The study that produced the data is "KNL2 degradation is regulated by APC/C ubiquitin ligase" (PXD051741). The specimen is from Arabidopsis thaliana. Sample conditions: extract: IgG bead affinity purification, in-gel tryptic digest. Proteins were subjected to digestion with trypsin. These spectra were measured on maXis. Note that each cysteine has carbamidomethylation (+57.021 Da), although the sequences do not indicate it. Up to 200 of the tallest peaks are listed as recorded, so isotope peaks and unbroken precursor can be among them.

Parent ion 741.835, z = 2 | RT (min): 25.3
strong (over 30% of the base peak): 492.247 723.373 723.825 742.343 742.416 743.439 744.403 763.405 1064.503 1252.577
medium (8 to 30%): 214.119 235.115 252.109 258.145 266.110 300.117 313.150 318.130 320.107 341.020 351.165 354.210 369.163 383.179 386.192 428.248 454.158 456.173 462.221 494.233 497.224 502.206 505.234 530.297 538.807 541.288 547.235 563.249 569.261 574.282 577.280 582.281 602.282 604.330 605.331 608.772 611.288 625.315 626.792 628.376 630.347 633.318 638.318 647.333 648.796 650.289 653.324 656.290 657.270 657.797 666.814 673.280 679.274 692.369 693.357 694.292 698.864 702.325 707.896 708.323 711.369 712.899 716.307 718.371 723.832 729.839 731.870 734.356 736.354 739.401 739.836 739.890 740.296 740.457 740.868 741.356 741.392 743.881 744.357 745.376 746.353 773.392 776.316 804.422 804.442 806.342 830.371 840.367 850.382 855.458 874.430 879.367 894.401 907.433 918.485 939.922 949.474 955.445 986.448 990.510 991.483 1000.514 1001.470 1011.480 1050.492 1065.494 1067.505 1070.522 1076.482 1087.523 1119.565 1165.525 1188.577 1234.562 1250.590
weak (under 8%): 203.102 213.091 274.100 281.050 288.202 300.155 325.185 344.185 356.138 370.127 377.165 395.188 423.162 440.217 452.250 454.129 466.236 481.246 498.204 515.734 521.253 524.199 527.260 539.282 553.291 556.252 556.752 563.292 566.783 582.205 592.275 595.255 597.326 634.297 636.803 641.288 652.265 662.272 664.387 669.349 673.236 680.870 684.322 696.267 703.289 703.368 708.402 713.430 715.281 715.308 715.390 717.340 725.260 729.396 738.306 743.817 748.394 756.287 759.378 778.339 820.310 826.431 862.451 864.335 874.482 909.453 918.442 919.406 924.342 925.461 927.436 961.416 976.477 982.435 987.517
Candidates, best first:
1. TESTN[+0.9840]GEASLPM[+15.9949]TK (confident)
Modified residues: deamidation on N5 and oxidation on M12
Chemical formula: C59H99N15O27S
Matched intensity: 15%
Cleavages seen: 8 of 13
Observed mass: 1481.655 Da
Ions assigned: y(4) 492.25; y(5) 605.33; y(6) 692.37; y(7) 763.41; y(9) 949.47; y(10) 1064.50; y(11) 1165.53; y(12) 1252.58; y(12)^2+ 626.79; b(3) 318.13; y(8)-H2O 874.43; y(9)-H2O^2+ 466.24; y(12)-CH4SO 1188.58; y(12)-H2O 1234.56; b(2)-H2O 213.09; b(3)-H2O 300.12; a(2) 203.10